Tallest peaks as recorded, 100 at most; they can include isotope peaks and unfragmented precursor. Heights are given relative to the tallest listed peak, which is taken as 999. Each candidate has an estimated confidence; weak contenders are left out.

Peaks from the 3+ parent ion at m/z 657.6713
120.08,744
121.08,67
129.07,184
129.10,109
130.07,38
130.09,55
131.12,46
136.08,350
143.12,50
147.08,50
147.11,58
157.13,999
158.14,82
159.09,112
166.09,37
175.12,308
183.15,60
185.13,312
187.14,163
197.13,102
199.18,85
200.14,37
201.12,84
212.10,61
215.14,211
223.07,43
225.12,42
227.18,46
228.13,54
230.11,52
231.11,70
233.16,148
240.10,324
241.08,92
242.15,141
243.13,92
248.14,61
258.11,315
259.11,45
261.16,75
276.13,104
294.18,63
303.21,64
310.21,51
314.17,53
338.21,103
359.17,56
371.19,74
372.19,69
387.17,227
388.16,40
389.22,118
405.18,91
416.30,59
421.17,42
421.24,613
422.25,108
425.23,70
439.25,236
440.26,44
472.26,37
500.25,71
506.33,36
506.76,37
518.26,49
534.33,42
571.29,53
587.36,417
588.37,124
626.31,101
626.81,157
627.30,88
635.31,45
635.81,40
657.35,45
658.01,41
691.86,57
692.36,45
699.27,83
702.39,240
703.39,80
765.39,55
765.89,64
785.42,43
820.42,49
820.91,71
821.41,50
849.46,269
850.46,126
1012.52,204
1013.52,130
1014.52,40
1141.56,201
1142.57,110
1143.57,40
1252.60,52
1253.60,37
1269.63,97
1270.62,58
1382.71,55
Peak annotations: a2 (157.13) | imm(F) (120.08) | y5 (587.36) | imm(Y) (136.08) | internal EQ-H2O (240.10) | internal EQ (258.11) | b2 (185.13) | y1 (175.12) | y7 (849.46) | b6 (702.39) | internal EQF-H2O (387.17) | internal LE-CO (215.14) | y8 (1012.52) | y9 (1141.56) | y10-NH3^2 (626.81) | internal FL-CO (233.16) | internal LQ (242.15) | y8 iso1 (1013.52) | y7 iso1 (850.46) | y5 iso1 (588.37) | internal QFL (389.22) | y9 iso1 (1142.57) | internal QF (276.13) | y10-H2O^2 (626.31) | b10 (1269.63) | internal LE (243.13) | internal EQF (405.18) | y10-NH3^2 iso1 (627.30) | a2 iso1 (158.14) | b6 iso1 (703.39) | internal FL (261.16) | internal LEQ (371.19) | y13-NH3^2 (820.91) | y7^2 (425.23) | imm(F) iso1 (121.08) | y12^2 iso1 (765.89) | y2 (303.21) | y5^2 (294.18) | internal QF-CO (248.14) | y3 (416.30) | b10 iso1 (1270.62) | y11^2 (691.86) | y12^2 (765.39) | y11 (1382.71) | internal NL (228.13) | b3 (314.17) | y9^2 (571.29) | b10-NH3 (1252.60) | y13-NH3^2 iso1 (821.41) | internal LEQF (518.26) | y13-H2O^2 (820.42) | y10^2 (635.31) | y11^2 iso1 (692.36) | internal EQ iso1 (259.11) | internal QEY (421.17) | internal LE-H2O (225.12) | y8 iso2 (1014.52) | y10^2 iso1 (635.81) | y9 iso2 (1143.57) | y8^2 (506.76) | b10-NH3 iso1 (1253.60) | y3-NH3^2 (200.14)
Candidate: ALEQFLQEYFDGNLKR
Match confidence: almost certain
Formula: C90H135N23O27 | Theoretical neutral mass: 1969.9898 Da | Mass error: +1.2 ppm | Bonds covered: 13 of 15 | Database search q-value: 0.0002 | From protein: Protein disulfide-isomerase A3 (Pdia3, P27773) | Residues: 348-363 | Neutral mass: 1969.992 Da

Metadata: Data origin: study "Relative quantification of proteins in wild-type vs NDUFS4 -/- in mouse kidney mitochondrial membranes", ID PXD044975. Sample origin: Mus musculus. Sample details: material: kidney mitochondrial membranes; genotype: wild type; health: healthy; time: age 4-5 weeks. The protein sample was treated with trypsin for digestion. Peptides were fragmented with HCD and the spectra were recorded on Q Exactive HF.